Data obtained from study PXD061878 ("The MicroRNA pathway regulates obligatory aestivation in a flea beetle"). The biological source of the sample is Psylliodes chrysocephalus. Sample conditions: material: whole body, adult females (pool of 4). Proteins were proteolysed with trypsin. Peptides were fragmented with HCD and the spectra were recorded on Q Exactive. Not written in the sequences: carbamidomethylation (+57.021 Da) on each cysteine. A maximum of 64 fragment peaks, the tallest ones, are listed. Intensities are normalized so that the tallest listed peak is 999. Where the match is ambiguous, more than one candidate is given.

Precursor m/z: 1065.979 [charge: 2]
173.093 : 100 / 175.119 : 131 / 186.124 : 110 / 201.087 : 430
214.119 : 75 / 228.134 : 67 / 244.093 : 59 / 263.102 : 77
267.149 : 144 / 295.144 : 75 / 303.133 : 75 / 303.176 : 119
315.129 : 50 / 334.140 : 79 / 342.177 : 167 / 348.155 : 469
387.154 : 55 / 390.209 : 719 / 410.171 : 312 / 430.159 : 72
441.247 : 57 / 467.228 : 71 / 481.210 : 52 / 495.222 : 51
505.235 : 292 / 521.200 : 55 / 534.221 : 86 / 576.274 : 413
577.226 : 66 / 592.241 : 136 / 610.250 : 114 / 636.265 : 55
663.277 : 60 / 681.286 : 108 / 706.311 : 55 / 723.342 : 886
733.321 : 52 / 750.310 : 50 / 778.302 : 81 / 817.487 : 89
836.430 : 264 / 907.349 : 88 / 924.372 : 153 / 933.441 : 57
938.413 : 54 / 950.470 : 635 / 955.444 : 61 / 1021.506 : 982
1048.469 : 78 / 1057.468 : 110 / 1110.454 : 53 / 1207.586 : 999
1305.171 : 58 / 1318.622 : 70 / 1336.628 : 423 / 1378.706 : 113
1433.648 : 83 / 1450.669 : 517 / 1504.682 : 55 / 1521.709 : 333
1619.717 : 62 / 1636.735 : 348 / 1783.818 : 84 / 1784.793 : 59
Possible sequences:
1. AEFFDANEWANIFADSGAR: confident
Modifications: none
Explained intensity: 88%
Protein match: Putative alpha-L-fucosidase (PSYICH_LOCUS1157, A0A9P0CKU7)
Protein positions: 95-113
Protein's organism: Psylliodes chrysocephalus
Measured neutral mass: 2129.943 Da
Residues whose order the peaks leave open: A1-E2, G17-A18
Interpreted peaks:
- 1207.586: y11
- 1021.506: y10
- 723.342: y7
- 390.209: y4
- 950.470: y9
- 1450.669: y13
- 348.155: b3
- 201.087: b2
- 1336.628: y12
- 576.274: y6
- 1636.735: y15
- 1521.709: y14
- 410.171: FFD internal
- 505.235: y5
- 836.430: y8
- 924.372: b8
- 267.149: FF-CO internal
- 592.241: b5-H2O
- 175.119: y1
- 303.176: y3
- 610.250: b5
- 1057.468: precursor-NH3(2+)
- 681.286: b6
- 173.093: a2
- 907.349: b8-NH3
- 1783.818: y16
- 1433.648: y13-NH3
- 778.302: b7-NH3
- 334.140: FDA internal
- 263.102: FD internal
- 295.144: FF internal
- 430.159: DANE internal
- 467.228: y9-NH3(2+)
- 1318.622: y12-H2O
- 228.134: NI internal
- 1619.717: y15-NH3
- 663.277: b6-H2O
- 244.093: NE internal
- 933.441: y9-NH3
- 706.311: y7-NH3
- 1504.682: y14-NH3
- 1110.454: b9
- 481.210: FFDA internal
- 495.222: b4
- 315.129: ANE internal